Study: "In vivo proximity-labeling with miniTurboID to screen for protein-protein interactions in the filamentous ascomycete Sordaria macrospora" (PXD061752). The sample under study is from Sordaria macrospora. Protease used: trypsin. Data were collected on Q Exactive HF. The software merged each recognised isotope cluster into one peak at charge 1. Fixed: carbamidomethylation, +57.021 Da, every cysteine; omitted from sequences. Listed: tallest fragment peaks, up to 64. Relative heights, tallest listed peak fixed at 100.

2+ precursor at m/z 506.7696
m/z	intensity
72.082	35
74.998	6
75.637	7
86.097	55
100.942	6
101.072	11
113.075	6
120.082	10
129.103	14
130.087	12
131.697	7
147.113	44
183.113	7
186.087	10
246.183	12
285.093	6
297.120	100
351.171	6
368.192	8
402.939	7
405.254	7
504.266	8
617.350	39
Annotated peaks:
m/z 147.113: y1
m/z 246.183: y2
m/z 504.266: y4
m/z 617.350: y5
m/z 297.120: b3
m/z 129.103: y1-H2O
m/z 130.087: y1-NH3
m/z 186.087: internal-GQ
m/z 72.082: immonium V
m/z 86.097: immonium L/I
m/z 101.072: immonium Q
Peptide call: (pyro)-QGQVLEEVK (99%)
Modifications: cyclisation to pyroglutamate on the N-terminus; Calculated monoisotopic mass: 1011.5237 Da; Precursor error: +1.0 ppm; Matched intensity: 80%; Cleavages seen: 5 of 8; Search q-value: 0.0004; Source protein: 40S ribosomal protein S8 (SMACR_06264, A0A8S8ZEW7); Location: 129-137; Species: Sordaria macrospora; Residues the ladder does not order: Q1-Q3